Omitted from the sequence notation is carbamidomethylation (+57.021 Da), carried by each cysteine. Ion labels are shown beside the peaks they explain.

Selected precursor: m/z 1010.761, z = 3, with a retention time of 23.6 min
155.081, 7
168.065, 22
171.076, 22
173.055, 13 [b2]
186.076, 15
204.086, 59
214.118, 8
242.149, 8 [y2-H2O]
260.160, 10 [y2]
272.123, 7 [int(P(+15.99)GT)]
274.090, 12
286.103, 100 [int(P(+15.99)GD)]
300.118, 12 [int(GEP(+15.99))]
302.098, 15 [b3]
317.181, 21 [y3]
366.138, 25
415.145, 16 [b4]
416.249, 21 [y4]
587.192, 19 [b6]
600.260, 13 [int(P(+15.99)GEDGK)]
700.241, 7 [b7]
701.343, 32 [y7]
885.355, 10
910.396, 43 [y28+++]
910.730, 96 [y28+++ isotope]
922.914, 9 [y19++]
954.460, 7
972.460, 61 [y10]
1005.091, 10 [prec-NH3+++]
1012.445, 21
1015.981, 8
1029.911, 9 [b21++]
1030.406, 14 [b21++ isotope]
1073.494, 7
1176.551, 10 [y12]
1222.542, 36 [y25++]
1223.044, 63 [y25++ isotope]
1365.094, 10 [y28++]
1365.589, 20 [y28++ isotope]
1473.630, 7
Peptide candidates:
* DGEP(+15.99)GDP(+15.99)GEDGKP(+15.99)GDTGPQGFP(+15.99)GTP(+15.99)GDVGP(+15.99)K (prob. 35%)
* something unlisted (prob. 65%)
Measured neutral mass: 3029.261 Da

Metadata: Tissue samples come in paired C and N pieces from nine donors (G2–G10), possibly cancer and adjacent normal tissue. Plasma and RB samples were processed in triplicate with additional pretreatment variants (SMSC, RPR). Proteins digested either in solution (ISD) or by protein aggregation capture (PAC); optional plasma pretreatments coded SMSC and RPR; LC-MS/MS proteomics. enzyme=trypsin. Fragmentation = HCD.